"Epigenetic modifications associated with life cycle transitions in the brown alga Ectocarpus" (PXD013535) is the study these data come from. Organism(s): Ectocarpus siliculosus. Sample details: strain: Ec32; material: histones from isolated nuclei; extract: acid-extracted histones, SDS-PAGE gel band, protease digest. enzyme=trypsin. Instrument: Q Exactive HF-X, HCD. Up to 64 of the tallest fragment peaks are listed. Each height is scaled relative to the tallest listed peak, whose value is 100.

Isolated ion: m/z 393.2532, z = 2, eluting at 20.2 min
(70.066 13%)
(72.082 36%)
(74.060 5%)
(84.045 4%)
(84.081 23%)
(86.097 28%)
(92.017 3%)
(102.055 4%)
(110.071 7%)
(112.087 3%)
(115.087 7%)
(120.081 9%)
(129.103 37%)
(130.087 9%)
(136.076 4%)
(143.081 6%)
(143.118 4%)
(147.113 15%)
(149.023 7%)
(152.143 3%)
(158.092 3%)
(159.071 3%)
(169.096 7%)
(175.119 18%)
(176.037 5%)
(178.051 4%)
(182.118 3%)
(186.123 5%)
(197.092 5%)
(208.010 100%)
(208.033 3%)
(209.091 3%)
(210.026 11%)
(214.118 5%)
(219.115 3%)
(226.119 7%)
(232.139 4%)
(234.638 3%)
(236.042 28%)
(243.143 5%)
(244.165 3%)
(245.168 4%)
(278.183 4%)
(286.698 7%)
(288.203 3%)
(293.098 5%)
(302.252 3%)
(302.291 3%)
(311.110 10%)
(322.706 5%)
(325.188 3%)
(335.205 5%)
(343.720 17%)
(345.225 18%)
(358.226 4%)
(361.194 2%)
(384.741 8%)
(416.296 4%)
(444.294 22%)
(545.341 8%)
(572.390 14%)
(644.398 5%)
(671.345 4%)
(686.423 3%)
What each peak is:
175.119,y1 +R
232.139,y2 +G
345.225,y3 +L
444.294,y4 +V
572.390,y5 +K
286.698,y5 2+
343.720,y6 2+ +N
214.118,b2 +VN
158.092,y1-NH3
278.183,y5-NH3 2+
335.205,y6-NH3 2+
197.092,b2-NH3
325.188,b3-NH3
186.123,a2
384.741,p-NH3 2+
72.082,imm V
84.081,imm K-NH3
86.097,imm L/I
112.087,imm R-NH3
Best match: VNKVLGR (confidence 99%)
Modifications: none; Precursor error: -0.1 ppm; Share of listed intensity explained: 37%; Bonds covered: 6 of 6; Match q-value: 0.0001; Measured neutral mass: 784.492 Da